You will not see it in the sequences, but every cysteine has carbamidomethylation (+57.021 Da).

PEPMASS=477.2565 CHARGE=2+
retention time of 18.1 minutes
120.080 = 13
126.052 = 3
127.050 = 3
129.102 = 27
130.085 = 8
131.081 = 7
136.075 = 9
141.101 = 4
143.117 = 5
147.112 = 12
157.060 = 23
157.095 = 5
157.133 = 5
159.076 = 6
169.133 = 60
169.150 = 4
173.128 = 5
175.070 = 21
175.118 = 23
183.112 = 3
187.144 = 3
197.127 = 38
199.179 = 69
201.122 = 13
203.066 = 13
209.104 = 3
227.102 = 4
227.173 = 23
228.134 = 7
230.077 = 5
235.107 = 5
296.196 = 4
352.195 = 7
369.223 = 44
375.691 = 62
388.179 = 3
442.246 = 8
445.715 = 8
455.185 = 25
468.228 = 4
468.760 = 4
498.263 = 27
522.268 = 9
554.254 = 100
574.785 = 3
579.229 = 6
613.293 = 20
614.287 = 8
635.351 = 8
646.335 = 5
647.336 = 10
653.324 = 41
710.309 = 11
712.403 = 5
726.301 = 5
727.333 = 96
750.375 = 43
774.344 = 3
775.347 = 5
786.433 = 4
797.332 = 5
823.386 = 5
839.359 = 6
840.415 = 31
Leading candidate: ILNDEPPR
Confidence in the match: almost certain
Calculated mass: 952.4978 Da; Matched intensity: 34%; Protein's organism: Caenorhabditis elegans
Peak identities:
120.080 = 13 "unassigned"
126.052 = 3 "unassigned"
127.050 = 3 "unassigned"
129.102 = 27 "unassigned"
130.085 = 8 "unassigned"
131.081 = 7 "unassigned"
136.075 = 9 "unassigned"
141.101 = 4 "unassigned"
143.117 = 5 "unassigned"
147.112 = 12 "unassigned"
157.060 = 23 "unassigned"
157.095 = 5 "unassigned"
157.133 = 5 "unassigned"
159.076 = 6 "unassigned"
169.133 = 60 "unassigned"
169.150 = 4 "unassigned"
173.128 = 5 "unassigned"
175.070 = 21 "unassigned"
175.118 = 23 "y1"
183.112 = 3 "unassigned"
187.144 = 3 "unassigned"
197.127 = 38 "unassigned"
199.179 = 69 "a2"
201.122 = 13 "unassigned"
203.066 = 13 "unassigned"
209.104 = 3 "unassigned"
227.102 = 4 "unassigned"
227.173 = 23 "b2"
228.134 = 7 "unassigned"
230.077 = 5 "unassigned"
235.107 = 5 "unassigned"
296.196 = 4 "unassigned"
352.195 = 7 "y3-NH3"
369.223 = 44 "y3"
375.691 = 62 "unassigned"
388.179 = 3 "unassigned"
442.246 = 8 "unassigned"
445.715 = 8 "unassigned"
455.185 = 25 "unassigned"
468.228 = 4 "unassigned"
468.760 = 4 "unassigned"
498.263 = 27 "y4"
522.268 = 9 "unassigned"
554.254 = 100 "unassigned"
574.785 = 3 "unassigned"
579.229 = 6 "unassigned"
613.293 = 20 "y5"
614.287 = 8 "unassigned"
635.351 = 8 "unassigned"
646.335 = 5 "unassigned"
647.336 = 10 "unassigned"
653.324 = 41 "unassigned"
710.309 = 11 "y6-NH3"
712.403 = 5 "unassigned"
726.301 = 5 "unassigned"
727.333 = 96 "y6"
750.375 = 43 "unassigned"
774.344 = 3 "unassigned"
775.347 = 5 "unassigned"
786.433 = 4 "unassigned"
797.332 = 5 "unassigned"
823.386 = 5 "y7-NH3"
839.359 = 6 "unassigned"
840.415 = 31 "y7"

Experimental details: The sample derives from Caenorhabditis elegans. Sample conditions: material: embryos; treatment: heat stress (26 °C); extract: GFP-Trap immunoprecipitation. Proteolysis: trypsin. MS instrument: Orbitrap Exploris 480 | fragmentation: HCD.